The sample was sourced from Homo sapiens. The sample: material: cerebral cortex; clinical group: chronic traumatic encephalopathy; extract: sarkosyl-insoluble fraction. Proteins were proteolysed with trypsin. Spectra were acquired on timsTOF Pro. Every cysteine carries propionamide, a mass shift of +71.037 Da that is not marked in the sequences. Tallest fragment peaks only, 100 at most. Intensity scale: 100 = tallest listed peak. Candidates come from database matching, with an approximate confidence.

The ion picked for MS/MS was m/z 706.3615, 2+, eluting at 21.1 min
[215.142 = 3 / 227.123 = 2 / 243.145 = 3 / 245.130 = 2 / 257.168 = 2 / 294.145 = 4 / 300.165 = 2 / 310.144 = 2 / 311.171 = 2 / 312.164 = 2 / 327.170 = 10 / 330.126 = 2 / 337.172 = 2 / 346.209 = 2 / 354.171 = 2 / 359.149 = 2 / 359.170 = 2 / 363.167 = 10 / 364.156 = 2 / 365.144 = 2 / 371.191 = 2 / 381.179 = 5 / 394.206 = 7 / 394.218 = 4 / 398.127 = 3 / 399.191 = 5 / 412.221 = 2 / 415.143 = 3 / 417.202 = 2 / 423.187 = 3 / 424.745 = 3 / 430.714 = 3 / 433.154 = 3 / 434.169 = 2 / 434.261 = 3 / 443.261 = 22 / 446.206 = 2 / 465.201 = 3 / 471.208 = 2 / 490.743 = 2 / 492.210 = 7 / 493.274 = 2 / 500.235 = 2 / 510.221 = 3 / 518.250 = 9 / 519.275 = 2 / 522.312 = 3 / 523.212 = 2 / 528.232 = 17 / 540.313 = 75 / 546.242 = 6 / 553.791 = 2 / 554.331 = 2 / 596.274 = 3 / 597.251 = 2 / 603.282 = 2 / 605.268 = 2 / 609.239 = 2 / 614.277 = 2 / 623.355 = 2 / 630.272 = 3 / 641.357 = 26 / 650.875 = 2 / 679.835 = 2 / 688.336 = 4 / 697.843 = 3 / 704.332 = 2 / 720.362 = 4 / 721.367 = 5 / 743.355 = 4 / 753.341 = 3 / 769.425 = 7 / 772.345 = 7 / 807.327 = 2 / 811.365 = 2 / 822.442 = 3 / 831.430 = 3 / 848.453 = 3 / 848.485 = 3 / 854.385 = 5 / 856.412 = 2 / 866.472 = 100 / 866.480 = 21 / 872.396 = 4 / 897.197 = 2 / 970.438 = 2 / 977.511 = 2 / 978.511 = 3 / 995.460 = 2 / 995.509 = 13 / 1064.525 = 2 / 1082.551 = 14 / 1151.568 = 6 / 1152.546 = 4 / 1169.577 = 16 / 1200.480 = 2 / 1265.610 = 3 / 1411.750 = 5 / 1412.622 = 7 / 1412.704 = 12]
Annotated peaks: 346.209: y3 +AQK; 443.261: y4 +P; 540.313: y5 +P; 641.357: y6 +T; 769.425: y7 +Q; 866.472: y8 +P; 995.509: y9 +E; 1082.551: y10 +S; 1169.577: y11 +S; 417.202: b4; 546.242: b5 +E; 872.396: b8 +PQT; 1265.610: b12; 623.355: y6-H2O; 848.453: y8-H2O; 977.511: y9-H2O; 1064.525: y10-H2O; 1151.568: y11-H2O; 1152.546: y11-NH3; 399.191: b4-H2O; 528.232: b5-H2O; 753.341: b7-H2O; 854.385: b8-H2O; 215.142: a2; 697.843: precursor-NH3 2+; 394.206: PPAQ internal; 978.511: y9-H2O isotope
First choice: ELSSEPQTPPAQK
Probability: 0.99
Modifications: none
Formula: C60H98N16O23
Monoisotopic mass: 1410.6991 Da
Explained intensity: 59%
Bond coverage: 10 of 12
Protein: Microtubule-associated protein 1A (MAP1A, P78559)
Residues: 497-509